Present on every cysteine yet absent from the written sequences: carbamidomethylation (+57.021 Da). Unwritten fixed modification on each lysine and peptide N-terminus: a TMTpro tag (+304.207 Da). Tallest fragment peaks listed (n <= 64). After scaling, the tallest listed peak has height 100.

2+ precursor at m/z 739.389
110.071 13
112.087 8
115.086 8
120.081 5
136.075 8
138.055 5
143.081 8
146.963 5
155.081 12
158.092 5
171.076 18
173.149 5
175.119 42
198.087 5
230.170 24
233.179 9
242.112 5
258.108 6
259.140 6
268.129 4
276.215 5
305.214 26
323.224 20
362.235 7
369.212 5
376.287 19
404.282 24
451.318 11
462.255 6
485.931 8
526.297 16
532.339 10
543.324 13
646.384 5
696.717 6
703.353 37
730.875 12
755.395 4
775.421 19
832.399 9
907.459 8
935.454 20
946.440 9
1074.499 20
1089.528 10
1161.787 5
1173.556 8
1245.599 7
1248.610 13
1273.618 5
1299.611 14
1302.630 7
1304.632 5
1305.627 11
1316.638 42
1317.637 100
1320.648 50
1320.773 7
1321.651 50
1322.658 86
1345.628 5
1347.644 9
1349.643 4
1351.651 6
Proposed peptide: VQNECPGITR (0.99)
Modified residues: only the fixed ones
Molecular formula: C55[13C]7H105N17[15N]2O20S
Monoisotopic mass: 1476.7680 Da
Protein: Carboxypeptidase N catalytic chain (CPN1, P15169)
Stretches of unproven order: P6-G7, I8-T9
Peak labels:
y1 175.119
y6 703.353
whole tag 305.214
b1 404.282
y9 1074.499
b5 935.454
b4 775.421
a1 376.287
y5-17 526.297
y5 543.324
parent-17(2+) 730.875
b7 1089.528
b2 532.339
y7 832.399
y8 946.440
a5 907.459
imm. R-17 112.087
y2-17 259.140
internal-PGIT 369.212
b3 646.384
y1-17 158.092

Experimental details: Species of origin: Homo sapiens. The protease here was trypsin. Recorded with HCD fragmentation (instrument: Orbitrap Exploris 480).